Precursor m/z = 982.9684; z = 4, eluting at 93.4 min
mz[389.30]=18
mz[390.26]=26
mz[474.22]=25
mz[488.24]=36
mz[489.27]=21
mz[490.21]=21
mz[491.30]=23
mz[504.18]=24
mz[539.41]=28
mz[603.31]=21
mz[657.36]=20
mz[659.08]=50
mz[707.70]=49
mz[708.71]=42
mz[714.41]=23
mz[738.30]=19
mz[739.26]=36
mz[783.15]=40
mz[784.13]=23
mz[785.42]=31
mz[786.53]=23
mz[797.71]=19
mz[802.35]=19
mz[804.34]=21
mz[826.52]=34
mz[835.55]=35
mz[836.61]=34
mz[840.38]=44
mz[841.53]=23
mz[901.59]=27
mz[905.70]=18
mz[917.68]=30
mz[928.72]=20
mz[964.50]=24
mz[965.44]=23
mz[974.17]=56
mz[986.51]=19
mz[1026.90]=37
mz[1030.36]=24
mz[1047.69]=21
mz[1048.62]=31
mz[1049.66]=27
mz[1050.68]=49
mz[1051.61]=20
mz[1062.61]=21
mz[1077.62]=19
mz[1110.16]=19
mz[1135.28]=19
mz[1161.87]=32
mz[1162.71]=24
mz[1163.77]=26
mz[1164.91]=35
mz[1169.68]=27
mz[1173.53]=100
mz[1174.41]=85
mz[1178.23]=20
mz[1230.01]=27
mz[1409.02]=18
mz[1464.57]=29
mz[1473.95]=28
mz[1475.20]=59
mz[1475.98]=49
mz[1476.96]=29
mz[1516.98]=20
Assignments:
| m/z | ion |
|---|---|
| 488.24 | y4 |
| 504.18 | b5 |
| 539.41 | y9++ |
| 603.31 | b6 |
| 738.30 | y6 |
| 739.26 | y13++ |
| 804.34 | b9 |
| 835.55 | y7 |
| 964.50 | y8 |
| 974.17 | y18++ |
| 986.51 | b11-H2O |
| 1077.62 | y9 |
| 1173.53 | y22++ |
| 1230.01 | y23++ |
Hits: {"AAM(ox)DVVSGGSLC(cam)FC(cam)LPVDSDGAVQQTAVLEPHLPESR": "90%"}
Mods: oxidation on M3, carbamidomethylation on C12 and carbamidomethylation on C14; Molecular formula: C166H266N46O58S3; Calculated monoisotopic mass: 3927.8441 Da; Intensity explained: 24%; Bonds covered: 12 of 36; Precursor neutral mass: 3927.844 Da

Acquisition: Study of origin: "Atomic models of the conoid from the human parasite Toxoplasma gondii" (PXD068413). Organism: Toxoplasma gondii. Proteolytic enzyme: trypsin. For these measurements the instrument was Orbitrap Eclipse. Fragment masses are of low resolution, good to about 0.5 m/z.